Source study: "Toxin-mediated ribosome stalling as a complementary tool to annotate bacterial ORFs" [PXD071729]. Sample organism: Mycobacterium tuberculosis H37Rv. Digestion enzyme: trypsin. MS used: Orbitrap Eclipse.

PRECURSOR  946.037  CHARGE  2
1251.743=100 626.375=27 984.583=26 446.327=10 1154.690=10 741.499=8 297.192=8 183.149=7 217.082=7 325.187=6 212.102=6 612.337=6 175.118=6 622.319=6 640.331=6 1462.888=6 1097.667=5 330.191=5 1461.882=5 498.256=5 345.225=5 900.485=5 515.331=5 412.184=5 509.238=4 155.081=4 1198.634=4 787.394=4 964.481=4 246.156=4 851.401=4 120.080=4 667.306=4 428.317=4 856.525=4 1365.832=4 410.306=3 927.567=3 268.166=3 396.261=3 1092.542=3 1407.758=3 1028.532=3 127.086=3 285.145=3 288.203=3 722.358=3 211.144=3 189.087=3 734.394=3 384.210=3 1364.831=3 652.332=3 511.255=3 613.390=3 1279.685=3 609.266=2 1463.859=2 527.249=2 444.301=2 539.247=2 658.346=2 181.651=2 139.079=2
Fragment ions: y1 (175.12) | y2 (246.16) | y3 (345.23) | y5 (515.33) | y7 (741.50) | y8 (856.53) | y9 (927.57) | y10 (984.58) | y11 (1097.67) | y12 (1154.69) | y13 (1251.74) | y13++ (626.38) | y14 (1364.83) | y15 (1461.88) | b2 (217.08) | b6 (527.25) | b7 (640.33) | b5-H2O (412.18) | b6-H2O (509.24) | b7-H2O (622.32) | a2 (189.09) | a7 (612.34) | int. GP-CO (127.09) | int. GP (155.08) | int. PL-CO (183.15) | int. PL (211.14) | int. GGP (212.10) | int. GPL (268.17) | int. GGPL (325.19) | int. PGLGAD (511.26) | y14 isotope (1365.83) | y15 isotope (1462.89)
Putative IDs: {"SEVGGPLPGLGADLLAVVAR": "99%"}
Modified residues: none | Formula: C84H143N23O26 | Explained intensity: 72% | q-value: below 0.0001 | From protein: Conserved protein (Rv2327, P71885) | Residues: 11-30 | Taxon: Mycobacterium tuberculosis | Measured neutral mass: 1890.059 Da | Stretches of unproven order: S1-E2, V3-G5, A16-V17